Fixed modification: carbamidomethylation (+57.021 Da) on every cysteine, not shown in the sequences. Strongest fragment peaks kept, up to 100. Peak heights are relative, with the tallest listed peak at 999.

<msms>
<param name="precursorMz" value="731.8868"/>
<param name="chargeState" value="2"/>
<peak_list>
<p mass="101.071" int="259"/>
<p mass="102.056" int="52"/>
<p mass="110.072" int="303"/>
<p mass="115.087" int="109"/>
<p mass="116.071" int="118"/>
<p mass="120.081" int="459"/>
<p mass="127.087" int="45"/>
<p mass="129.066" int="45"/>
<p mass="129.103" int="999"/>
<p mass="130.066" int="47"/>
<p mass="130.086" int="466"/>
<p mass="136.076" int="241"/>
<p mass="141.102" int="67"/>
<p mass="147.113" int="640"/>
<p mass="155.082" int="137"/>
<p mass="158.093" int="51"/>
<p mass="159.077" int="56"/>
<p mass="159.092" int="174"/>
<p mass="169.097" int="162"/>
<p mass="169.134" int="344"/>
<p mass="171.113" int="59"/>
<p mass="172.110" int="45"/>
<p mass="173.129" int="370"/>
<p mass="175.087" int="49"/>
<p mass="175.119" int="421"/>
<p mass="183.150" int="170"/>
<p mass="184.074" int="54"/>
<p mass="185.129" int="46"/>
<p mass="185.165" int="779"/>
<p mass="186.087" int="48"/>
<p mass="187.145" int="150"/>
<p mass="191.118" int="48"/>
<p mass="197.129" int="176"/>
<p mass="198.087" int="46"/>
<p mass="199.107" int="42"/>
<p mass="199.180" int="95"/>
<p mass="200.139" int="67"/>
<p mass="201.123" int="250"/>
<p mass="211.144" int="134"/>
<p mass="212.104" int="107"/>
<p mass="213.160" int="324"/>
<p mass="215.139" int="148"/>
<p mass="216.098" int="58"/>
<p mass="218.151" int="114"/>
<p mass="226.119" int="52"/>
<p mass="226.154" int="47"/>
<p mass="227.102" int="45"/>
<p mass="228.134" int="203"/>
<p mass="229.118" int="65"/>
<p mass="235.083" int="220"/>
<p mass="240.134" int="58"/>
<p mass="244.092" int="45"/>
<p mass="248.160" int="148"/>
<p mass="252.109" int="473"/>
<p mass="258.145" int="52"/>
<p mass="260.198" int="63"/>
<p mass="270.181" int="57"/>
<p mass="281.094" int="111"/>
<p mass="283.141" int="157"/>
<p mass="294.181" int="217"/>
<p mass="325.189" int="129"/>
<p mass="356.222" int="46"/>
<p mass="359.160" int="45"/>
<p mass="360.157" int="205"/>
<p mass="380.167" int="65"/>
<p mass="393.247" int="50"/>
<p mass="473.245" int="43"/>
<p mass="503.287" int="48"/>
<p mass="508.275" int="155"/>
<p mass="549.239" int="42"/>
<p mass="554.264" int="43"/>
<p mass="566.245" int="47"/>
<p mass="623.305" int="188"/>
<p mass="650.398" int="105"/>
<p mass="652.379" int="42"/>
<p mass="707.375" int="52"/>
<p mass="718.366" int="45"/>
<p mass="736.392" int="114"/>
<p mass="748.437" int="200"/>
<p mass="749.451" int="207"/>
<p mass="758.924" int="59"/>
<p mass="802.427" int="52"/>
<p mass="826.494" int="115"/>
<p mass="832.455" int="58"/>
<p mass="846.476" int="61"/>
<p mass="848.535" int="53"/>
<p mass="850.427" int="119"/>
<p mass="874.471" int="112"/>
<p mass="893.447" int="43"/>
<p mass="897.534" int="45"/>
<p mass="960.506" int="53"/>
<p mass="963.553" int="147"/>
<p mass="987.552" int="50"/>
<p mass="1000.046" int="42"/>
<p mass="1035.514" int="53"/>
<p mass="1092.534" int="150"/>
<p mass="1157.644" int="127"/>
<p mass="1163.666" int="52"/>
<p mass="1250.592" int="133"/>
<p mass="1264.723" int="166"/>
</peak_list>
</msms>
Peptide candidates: {"VLGTGGQNLDDVFK": "90%"}
Molecular formula: C64H103N17O22
Share of listed intensity explained: 38%
From protein: DNA-directed DNA polymerase (NCU03763, Q1K7B3)
Location: 411-424
Precursor neutral mass: 1461.759 Da
Order taken from the database: V1-L2, G6-Q7
Ions assigned: 101.071 -> imm(Q); 120.081 -> imm(F); 129.103 -> y1-H2O; 130.086 -> y1-NH3; 147.113 -> y1; 185.165 -> a2; 198.087 -> int GTG-H2O; 213.160 -> b2; 216.098 -> int GTG; 270.181 -> b3; 294.181 -> y2; 393.247 -> y3; 508.275 -> y4; 623.305 -> y5; 718.366 -> y6-H2O; 736.392 -> y6; 850.427 -> y7; 1035.514 -> y9; 1092.534 -> y10; 1250.592 -> y12

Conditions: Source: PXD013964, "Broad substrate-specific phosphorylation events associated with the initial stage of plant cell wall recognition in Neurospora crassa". The sample was obtained from Neurospora crassa. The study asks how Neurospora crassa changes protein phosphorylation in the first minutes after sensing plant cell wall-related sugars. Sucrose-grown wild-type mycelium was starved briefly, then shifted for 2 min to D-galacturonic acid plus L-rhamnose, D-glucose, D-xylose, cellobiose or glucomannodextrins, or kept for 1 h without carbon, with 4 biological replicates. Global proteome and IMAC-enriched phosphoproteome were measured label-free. Sample conditions: strain: FGSC 2489; genotype: wild type; medium: Vogel's salts, pre-grown on 2% sucrose; treatment: D-galacturonic acid + L-rhamnose; dose: 1 mM each; time: 2 minute. Digestion was done with trypsin. The instrument was Q Exactive.